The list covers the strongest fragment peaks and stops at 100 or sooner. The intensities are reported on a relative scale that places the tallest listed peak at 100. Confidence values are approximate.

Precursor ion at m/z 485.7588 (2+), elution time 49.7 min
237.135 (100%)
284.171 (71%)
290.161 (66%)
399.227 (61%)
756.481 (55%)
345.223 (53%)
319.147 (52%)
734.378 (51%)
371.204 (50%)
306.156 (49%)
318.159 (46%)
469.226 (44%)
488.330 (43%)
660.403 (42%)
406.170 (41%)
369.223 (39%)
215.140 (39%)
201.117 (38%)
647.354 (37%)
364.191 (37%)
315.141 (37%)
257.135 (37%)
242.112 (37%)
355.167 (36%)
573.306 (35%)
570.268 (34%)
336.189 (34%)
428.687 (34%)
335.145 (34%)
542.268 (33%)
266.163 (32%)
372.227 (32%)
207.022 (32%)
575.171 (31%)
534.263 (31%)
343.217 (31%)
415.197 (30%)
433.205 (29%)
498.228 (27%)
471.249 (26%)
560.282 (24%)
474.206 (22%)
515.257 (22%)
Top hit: VHSLYSHK (confident, 99%)
PTMs: none | Elemental formula: C44H67N13O12 | Bond coverage: 5 of 7 | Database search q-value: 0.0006 | Precursor neutral mass: 969.503 Da | Specificity: one end was not made by the enzyme | Stretches of unproven order: V1-H2, H7-K8
Peaks accounted for: 237.14: b(2), 266.16: y(2)-H2O, 284.17: y(2), 306.16: b(3)-H2O, 371.20: y(3), 534.26: y(4), 647.35: y(5), 734.38: y(6)

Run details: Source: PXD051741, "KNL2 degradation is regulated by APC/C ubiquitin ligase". Derived from Arabidopsis thaliana. Enzymatic digestion was performed using trypsin. Acquisition instrument: maXis.